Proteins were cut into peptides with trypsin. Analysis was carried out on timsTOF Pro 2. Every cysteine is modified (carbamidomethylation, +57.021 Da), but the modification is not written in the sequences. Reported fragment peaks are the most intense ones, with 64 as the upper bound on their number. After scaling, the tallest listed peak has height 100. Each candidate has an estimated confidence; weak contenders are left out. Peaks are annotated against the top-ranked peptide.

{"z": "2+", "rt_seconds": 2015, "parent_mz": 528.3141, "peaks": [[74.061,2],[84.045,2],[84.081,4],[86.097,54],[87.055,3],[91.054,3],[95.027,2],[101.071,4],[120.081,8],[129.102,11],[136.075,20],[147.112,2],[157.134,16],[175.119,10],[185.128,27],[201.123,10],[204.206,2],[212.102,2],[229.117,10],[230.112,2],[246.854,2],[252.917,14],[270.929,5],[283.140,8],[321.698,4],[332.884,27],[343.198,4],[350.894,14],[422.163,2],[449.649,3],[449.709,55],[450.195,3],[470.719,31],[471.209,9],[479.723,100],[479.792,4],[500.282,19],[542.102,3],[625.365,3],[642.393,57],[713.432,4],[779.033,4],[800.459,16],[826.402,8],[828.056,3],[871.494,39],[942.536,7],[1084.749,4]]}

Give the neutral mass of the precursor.
Computed: 1054.614 Da. Method: (m/z − 1.00728) × 2.

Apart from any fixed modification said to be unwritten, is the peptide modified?
Modifications to report: none.

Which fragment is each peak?
74.061 = imm. T | 86.097 = imm. L/I | 157.134 = a(2) | 175.119 = y(1) | 185.128 = b(2) | 212.102 = int AAS-H2O | 230.112 = int AAS | 321.698 = y(6) 2+ | 343.198 = b(4) | 625.365 = y(6)-NH3 | 642.393 = y(6) | 713.432 = y(7) | 800.459 = y(8) | 871.494 = y(9) | 942.536 = y(10)

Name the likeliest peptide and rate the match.
IAASAPGTVLR
Assignment confidence: secure, 99%
Other possibilities: none

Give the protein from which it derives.
Clathrin heavy chain (GSPATT00011309001, A0CY10), residues 387 to 397; the same sequence is also encoded elsewhere (other genes: 1).

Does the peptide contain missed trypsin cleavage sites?
The peptide contains none.

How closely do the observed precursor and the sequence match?
The computed m/z is 528.3140; the error is therefore +0.1 ppm.